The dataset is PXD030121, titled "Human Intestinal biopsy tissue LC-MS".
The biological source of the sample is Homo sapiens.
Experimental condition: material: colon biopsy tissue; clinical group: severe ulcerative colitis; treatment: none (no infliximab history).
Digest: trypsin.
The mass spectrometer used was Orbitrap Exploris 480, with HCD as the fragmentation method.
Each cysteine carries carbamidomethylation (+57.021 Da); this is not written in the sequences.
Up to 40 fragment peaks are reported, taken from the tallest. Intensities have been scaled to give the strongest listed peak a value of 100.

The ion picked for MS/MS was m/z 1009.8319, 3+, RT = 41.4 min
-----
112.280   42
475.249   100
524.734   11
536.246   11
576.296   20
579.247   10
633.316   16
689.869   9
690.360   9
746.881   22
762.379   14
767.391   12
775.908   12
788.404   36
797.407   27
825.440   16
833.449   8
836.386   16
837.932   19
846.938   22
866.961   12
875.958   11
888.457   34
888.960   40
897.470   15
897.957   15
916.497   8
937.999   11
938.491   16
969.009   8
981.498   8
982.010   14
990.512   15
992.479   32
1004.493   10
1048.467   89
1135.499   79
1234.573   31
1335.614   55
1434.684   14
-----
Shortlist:
#1 LK(+43.01)TNHIGHTGYLNTVTVSPDGSLCASGGK (prob. 30%)
Fragment assignments: 524.73 [y11++], 579.25 [y6], 633.32 [b11++], 689.87 [b12++], 746.88 [b13++], 788.40 [b14-H2O++], 797.41 [b14++], 836.39 [y9], 837.93 [b15-H2O++], 846.94 [b15++], 888.46 [b16-H2O++], 888.96 [b16-NH3++], 897.47 [b16++], 938.00 [b17-H2O++], 938.49 [b17-NH3++], 981.50 [b18-H2O++], 982.01 [b18-NH3++], 990.51 [b18++], 1048.47 [y11], 1135.50 [y12], 1234.57 [y13], 1335.61 [y14], 1434.68 [y15]